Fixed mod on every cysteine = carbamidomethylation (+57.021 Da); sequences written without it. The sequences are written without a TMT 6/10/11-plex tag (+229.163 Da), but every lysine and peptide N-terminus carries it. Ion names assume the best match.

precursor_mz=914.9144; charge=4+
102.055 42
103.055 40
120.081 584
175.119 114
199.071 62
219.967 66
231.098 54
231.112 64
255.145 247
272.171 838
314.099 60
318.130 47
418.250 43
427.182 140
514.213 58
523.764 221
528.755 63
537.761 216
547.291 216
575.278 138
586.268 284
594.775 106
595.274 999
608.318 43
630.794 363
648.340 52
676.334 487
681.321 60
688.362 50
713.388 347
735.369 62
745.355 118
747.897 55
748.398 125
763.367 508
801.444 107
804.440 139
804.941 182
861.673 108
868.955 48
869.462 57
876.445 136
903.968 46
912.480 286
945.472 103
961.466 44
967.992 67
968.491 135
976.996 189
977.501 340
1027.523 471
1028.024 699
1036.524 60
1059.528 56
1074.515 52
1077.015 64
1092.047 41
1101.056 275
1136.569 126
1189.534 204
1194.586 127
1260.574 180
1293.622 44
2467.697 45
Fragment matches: 175.119 y1, 272.171 y2, 575.278 y5, 688.362 y6, 801.444 y7, 1059.528 y9, 608.318 y10²⁺, 713.388 y12²⁺, 961.466 y16²⁺, 418.250 b2, 547.291 b3, 676.334 b4, 763.367 b5, 876.445 b6, 255.145 y2-NH3, 912.480 y8-H2O, 747.897 y13-H3PO4²⁺, 804.440 y14-H3PO4²⁺, 868.955 y15-H3PO4²⁺, 976.996 y17-H3PO4²⁺, 1027.523 y18-H3PO4²⁺, 1101.056 y19-H3PO4²⁺, 1136.569 y20-H3PO4²⁺, 745.355 b5-H2O, 945.472 b7-H3PO4, 1074.515 b8-H3PO4, 1189.534 b9-H3PO4, 1260.574 b10-H3PO4, 648.340 a4, 735.369 a5, 231.098 internal TE, 318.130 internal TES, 102.055 immonium E, 120.081 immonium F, 804.941 y14-H3PO4²⁺ 13C, 869.462 y15-H3PO4²⁺ 13C, 977.501 y17-H3PO4²⁺ 13C, 1028.024 y18-H3PO4²⁺ 13C
Candidate sequences: {"STEESLS(+79.97)EDAFTESELS(+79.97)PIREELLSSEPR": "99%"}
Mods: phosphorylation on S7 and phosphorylation on S17
Molecular formula: C145[13C]4H241N36[15N]O65P2
Monoisotopic mass: 3655.6270 Da
Bonds covered: 14 of 28
Protein match: Oxidation resistance protein 1 (Oxr1, Q4KMM3)
Measured neutral mass: 3655.628 Da
Residues the ladder does not order: S1-T2, S7-E13, S14-S17, P18-I19, S25-E27

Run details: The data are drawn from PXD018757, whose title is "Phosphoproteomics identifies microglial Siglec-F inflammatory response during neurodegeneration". The sample comes from Mus musculus. Experimental condition: method: TMT labelled, phosphopeptide enrichment, LC-MS/MS. Enzyme used for proteolysis: trypsin. The data were collected using HCD fragmentation.